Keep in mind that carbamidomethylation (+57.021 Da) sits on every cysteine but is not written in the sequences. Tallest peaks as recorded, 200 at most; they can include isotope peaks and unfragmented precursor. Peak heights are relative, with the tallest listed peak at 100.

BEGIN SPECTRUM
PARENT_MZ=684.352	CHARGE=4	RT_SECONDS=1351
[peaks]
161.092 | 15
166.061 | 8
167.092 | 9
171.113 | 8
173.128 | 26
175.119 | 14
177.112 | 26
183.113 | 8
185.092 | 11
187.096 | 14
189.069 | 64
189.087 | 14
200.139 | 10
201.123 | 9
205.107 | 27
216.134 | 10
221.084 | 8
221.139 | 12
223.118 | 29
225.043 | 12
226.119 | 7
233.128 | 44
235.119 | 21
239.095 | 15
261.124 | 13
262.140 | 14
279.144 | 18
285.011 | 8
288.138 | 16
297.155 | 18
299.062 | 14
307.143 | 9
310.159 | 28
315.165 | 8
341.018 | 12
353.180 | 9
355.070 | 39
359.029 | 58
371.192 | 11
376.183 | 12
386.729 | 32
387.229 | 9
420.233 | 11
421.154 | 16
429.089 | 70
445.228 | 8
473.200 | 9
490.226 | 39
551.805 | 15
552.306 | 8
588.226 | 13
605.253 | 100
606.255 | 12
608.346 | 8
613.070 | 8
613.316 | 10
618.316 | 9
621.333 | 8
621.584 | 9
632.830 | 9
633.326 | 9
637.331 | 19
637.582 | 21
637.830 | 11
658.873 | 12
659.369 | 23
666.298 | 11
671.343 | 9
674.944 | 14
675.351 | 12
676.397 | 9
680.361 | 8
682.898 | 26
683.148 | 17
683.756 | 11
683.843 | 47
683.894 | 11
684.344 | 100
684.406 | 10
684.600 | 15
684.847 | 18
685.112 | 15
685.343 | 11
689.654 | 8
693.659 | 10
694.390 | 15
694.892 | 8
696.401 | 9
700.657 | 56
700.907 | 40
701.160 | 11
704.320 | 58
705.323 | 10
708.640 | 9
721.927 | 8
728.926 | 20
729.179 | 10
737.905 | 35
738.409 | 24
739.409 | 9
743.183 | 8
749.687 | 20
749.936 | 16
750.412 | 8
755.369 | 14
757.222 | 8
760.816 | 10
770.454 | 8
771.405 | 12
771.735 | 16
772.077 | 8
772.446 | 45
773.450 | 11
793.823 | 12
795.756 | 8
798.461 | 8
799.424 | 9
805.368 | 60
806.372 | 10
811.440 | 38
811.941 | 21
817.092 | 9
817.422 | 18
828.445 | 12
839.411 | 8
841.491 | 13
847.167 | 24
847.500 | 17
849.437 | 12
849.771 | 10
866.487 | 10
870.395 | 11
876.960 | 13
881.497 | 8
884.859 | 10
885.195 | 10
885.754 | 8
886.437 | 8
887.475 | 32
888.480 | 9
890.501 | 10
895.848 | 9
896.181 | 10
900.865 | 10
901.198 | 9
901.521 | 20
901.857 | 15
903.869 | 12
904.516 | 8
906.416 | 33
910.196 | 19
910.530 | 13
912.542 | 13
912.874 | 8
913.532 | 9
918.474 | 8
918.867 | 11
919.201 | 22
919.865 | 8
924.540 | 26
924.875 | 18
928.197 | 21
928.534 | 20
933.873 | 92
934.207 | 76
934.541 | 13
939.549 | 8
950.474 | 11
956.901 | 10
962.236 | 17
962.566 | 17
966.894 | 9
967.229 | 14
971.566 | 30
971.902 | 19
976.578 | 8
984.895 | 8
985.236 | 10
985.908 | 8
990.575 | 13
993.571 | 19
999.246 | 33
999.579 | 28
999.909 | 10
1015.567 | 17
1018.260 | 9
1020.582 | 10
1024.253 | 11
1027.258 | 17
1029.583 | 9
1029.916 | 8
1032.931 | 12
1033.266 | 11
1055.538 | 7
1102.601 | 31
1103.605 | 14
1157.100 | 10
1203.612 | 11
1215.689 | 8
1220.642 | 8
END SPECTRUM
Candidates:
1. STPHGKQVM[Oxidation]MFSATLSKDIRPVCK | 95%
2. STPHGKQVMM[Oxidation]FSATLSKDIRPVCK | 5%
Too few site-determining ions to place the modification firmly.
Modifications: oxidation on M9
Molecular formula: C117H196N34O35S3
Monoisotopic mass: 2733.3764 Da
Matched intensity: 18%
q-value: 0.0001
Observed mass: 2733.379 Da
Stretches of unproven order: S1-T2, G5-V8, R20-V22, C23-K24
Annotated peaks (top candidate): y2 at 307.143, y5 at 659.369, y6 at 772.446, y6(2+) at 386.729, y7 at 887.475, y8 at 1015.567, y9 at 1102.601, y9(2+) at 551.805, y10 at 1215.689, y10(2+) at 608.346, y11(2+) at 658.873, y12(2+) at 694.390, y13(2+) at 737.905, y14(2+) at 811.440, y15(2+) at 876.960, y16(2+) at 950.474, y20(3+) at 771.405, y21(3+) at 817.092, y21(4+) at 613.070, y22(3+) at 849.437, y22(4+) at 637.331, b2 at 189.087, y16-CH4SO(2+) at 918.474, y18-NH3(2+) at 1055.538, b8-H2O at 817.422, a2 at 161.092, y6(2+)+i at 387.229, y9(2+)+i at 552.306, y21(4+)+i at 613.316, y22(4+)+i at 637.582, y22(4+)+2i at 637.830, y12(2+)+i at 694.892, y13(2+)+i at 738.409, y20(3+)+i at 771.735, y6+i at 773.450, y14(2+)+i at 811.941, y22(3+)+i at 849.771, y7+i at 888.480, y9+i at 1103.605

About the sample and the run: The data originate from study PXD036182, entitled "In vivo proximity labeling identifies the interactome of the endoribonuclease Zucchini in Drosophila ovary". Organism of origin: Drosophila melanogaster. The sample: material: ovary; genotype: transgenic Zucchini-TurboID; treatment: bait: Zucchini-TurboID; extract: streptavidin-enriched biotinylated peptides. Cleaved with trypsin. The peptide ions were fragmented by HCD; the mass spectrometer was Orbitrap Eclipse.